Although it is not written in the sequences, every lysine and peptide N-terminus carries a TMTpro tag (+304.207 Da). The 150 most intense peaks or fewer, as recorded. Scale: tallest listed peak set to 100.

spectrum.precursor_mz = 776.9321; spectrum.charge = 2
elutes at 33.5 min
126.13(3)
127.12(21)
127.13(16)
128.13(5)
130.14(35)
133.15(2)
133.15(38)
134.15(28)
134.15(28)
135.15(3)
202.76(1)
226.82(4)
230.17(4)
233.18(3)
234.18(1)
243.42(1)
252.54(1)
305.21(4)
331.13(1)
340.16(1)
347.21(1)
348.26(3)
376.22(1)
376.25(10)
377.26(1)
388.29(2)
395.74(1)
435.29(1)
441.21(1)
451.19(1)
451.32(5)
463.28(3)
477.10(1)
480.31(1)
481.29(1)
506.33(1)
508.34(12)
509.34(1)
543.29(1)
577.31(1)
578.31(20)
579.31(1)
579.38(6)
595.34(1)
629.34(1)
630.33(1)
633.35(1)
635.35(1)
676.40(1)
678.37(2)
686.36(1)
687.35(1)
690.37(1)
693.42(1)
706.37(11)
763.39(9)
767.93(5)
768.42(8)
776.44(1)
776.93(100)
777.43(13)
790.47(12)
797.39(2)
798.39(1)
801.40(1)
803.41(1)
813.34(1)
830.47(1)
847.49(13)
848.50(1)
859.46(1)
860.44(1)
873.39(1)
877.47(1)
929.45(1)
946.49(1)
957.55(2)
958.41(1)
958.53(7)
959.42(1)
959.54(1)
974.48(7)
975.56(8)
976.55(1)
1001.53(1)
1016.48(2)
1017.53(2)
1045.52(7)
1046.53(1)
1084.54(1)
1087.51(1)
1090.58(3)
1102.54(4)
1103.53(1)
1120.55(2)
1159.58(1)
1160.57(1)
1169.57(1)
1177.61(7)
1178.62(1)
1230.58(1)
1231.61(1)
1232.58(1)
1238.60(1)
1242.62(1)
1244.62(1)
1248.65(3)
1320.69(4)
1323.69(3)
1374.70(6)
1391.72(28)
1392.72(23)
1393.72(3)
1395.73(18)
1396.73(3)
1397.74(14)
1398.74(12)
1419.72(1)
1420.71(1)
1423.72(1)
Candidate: ASDQGPNAGK (prob. 99%)
Molecular formula: C53[13C]14H111N15[15N]4O22; Neutral mass: 1551.850 Da; Residues the ladder does not order: none
Assignments: 126.13 (tag reporter); 127.12 (tag reporter); 127.13 (tag reporter); 128.13 (tag reporter); 130.14 (tag reporter); 133.15 (tag reporter); 133.15 (tag reporter); 134.15 (tag reporter); 134.15 (tag reporter); 135.15 (tag reporter); 305.21 (whole tag); 331.13 (int. SDQ); 340.16 (int. GPNA); 348.26 (a1); 376.25 (b1); 377.26 (b1 iso1); 395.74 (y5^2); 435.29 (a2); 451.32 (y1); 463.28 (b2); 508.34 (y2); 509.34 (y2 iso1); 578.31 (b3); 579.31 (b3 iso1); 579.38 (y3); 676.40 (y4-NH3); 678.37 (a4); 693.42 (y4); 706.37 (b4); 763.39 (b5); 767.93 (precursor-H2O^2); 768.42 (precursor-NH3^2); 776.93 (precursor^2); 777.43 (precursor^2 iso1); 790.47 (y5); 830.47 (y6-NH3); 847.49 (y6); 848.50 (y6 iso1); 860.44 (b6); 946.49 (a7); 958.53 (y7-NH3); 959.54 (y7-NH3 iso1); 974.48 (b7); 975.56 (y7); 976.55 (y7 iso1); 1017.53 (a8); 1045.52 (b8); 1046.53 (b8 iso1); 1084.54 (b9-H2O); 1090.58 (y8); 1102.54 (b9); 1177.61 (y9); 1178.62 (y9 iso1)

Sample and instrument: Enzyme: trypsin. Acquisition instrument: Orbitrap Fusion Lumos.